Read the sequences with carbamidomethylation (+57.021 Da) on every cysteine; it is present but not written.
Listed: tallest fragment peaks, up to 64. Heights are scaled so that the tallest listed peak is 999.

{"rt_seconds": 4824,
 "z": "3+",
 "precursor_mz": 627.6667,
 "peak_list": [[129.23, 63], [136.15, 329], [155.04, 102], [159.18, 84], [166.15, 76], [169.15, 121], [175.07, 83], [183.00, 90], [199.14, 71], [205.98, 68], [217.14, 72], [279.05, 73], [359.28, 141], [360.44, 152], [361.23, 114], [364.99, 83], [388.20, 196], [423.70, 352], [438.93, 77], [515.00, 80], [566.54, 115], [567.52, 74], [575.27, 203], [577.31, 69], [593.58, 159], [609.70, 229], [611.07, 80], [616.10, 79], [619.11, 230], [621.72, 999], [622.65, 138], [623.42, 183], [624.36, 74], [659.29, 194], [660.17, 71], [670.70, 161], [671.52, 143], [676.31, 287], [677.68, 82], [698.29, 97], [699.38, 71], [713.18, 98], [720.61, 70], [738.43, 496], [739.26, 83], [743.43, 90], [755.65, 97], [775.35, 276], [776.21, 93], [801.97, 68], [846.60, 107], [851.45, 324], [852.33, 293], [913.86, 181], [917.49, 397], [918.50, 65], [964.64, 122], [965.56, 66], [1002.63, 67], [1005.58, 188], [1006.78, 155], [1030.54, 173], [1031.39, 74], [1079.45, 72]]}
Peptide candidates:
  RFEDAGVAAIIYTDIAR | 99%
Theoretical neutral mass: 1879.9792 Da | Precursor mass error: -0.5 ppm | Intensity explained: 53% | Cleavages seen: 10 of 16 | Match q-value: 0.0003 | Protein's organism: Methylorubrum extorquens
Ions assigned: 621.72 (parent-H2O^3); 738.43 (y6); 917.49 (b9); 423.70 (b8^2); 136.15 (imm Y); 851.45 (y7); 676.31 (b6); 775.35 (b7); 575.27 (y5); 388.20 (b7^2); 659.29 (b6-NH3); 1030.54 (b10); 359.28 (y3); 964.64 (y8); 776.21 (b7 iso1); 739.26 (y6 iso1); 175.07 (y1); 1031.39 (b10 iso1); 217.14 (b3^2); 660.17 (b6-NH3 iso1); 965.56 (y8 iso1); 918.50 (b9 iso1); 129.23 (a1)

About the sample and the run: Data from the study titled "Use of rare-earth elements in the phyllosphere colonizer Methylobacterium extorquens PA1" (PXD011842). The sample is from Methylorubrum extorquens PA1. Sample conditions: strain: PA1; material: bacterial cells; setting: in planta (Arabidopsis thaliana phyllosphere). Proteins were digested with trypsin. Spectra were recorded on Orbitrap Fusion using HCD fragmentation. Expect fragment mass errors of up to 0.5 m/z.